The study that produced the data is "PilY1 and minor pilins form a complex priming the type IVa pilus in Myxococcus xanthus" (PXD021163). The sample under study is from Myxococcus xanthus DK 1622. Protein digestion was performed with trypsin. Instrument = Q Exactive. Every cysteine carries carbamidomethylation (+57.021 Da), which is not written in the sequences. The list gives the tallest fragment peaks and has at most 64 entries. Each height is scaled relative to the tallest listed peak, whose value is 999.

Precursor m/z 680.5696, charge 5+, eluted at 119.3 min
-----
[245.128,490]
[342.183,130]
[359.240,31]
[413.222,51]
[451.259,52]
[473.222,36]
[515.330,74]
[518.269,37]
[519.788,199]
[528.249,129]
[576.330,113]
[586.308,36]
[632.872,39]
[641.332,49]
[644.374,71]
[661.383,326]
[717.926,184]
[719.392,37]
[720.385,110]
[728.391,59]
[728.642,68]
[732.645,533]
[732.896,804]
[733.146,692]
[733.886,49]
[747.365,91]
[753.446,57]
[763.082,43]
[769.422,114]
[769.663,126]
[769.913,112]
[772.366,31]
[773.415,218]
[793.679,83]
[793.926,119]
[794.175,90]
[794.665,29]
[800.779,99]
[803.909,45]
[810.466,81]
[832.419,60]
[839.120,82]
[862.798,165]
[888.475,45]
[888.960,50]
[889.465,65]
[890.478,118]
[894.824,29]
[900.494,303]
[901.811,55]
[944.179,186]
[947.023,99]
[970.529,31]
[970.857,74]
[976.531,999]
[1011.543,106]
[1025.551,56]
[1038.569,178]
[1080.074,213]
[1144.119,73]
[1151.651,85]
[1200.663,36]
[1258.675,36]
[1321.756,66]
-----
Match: NLPFPMLADIKHELCNALGILHKEEGVALR
Certainty: 50%
Other contenders: NLPFPMLADLKHELCNALGILHKEEGVALR (50%)
Mass alone cannot separate the I and L versions.
Observed mass: 3397.812 Da
Annotation (best match): y3 (359.240); y5 (515.330); y6 (644.374); y7 (773.415); y8++ (451.259); y9 (1038.569); y9++ (519.788); y10 (1151.651); y10++ (576.330); y11++ (632.872); y12 (1321.756); y12++ (661.383); y13++ (717.926); y14++ (753.446); y15++ (810.466); y16++ (890.478); y17++ (947.023); y18++ (1011.543); y19++ (1080.074); y19+++ (720.385); y20++ (1144.119); y20+++ (763.082); y21++ (1200.663); y21+++ (800.779); y22+++ (839.120); y23+++ (862.798); y24+++ (900.494); y25+++ (944.179); y26+++ (976.531); y27+++ (1025.551); int PF (245.128); int PFP (342.183); int PMLA (413.222); int PFPM (473.222); int PMLAD (528.249); int PFPML (586.308); int PMLADI (641.332)